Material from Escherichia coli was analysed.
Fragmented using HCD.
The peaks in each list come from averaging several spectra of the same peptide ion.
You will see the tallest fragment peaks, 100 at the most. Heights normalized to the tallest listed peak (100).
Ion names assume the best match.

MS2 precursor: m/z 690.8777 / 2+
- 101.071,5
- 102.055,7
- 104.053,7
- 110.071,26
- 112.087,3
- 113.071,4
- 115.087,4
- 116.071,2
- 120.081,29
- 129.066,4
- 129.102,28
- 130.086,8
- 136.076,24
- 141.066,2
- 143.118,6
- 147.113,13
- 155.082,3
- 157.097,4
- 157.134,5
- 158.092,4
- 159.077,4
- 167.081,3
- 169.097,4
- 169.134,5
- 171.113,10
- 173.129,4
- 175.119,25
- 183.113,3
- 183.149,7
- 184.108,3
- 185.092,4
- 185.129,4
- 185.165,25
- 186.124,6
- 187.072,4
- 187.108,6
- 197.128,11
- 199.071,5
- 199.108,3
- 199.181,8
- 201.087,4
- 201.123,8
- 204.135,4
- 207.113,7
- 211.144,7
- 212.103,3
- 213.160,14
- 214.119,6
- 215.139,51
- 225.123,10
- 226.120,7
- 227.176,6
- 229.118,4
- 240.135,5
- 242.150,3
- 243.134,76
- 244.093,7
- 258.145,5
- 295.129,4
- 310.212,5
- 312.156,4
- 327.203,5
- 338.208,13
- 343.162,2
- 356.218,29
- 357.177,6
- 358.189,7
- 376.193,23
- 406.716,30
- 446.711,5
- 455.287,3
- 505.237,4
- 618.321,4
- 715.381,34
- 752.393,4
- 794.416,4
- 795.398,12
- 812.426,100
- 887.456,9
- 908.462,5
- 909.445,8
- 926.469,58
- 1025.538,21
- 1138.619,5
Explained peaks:
- y1, 175.119
- y3, 376.193
- y4, 505.237
- y5, 618.321
- y6^2, 358.189
- y7, 812.426
- y7^2, 406.716
- y8, 926.469
- y9, 1025.538
- y10, 1138.619
- b2, 243.134
- b3, 356.218
- b4, 455.287
- y1-NH3, 158.092
- y7-H2O, 794.416
- y7-NH3, 795.398
- y8-H2O, 908.462
- y8-NH3, 909.445
- b2-H2O, 225.123
- b3-H2O, 338.208
- a1, 102.055
- a2, 215.139
- int(PL-CO), 183.149
- int(NP-CO), 184.108
- int(LV-CO), 185.165
- int(VN-CO), 186.124
- int(LL-CO), 199.181
- int(PL), 211.144
- int(NP), 212.103
- int(LV), 213.160
- int(VN), 214.119
- int(LL), 227.176
- int(EN), 244.093
- int(LVN), 327.203
- int(LEN), 357.177
- imm. R-NH3, 112.087
Candidate: ELLVNPPLENSR (confidence 99%)
Formula: C60H101N17O20
Calculated monoisotopic mass: 1379.7409 Da
Matched intensity: 63%
Bond coverage: 9 of 11
Protein match: Flagellar motor switch protein FliM (fliM, P06974)
Residues: 229-240
Species: Escherichia coli
Residues the ladder does not order: E1-L2, N10-S11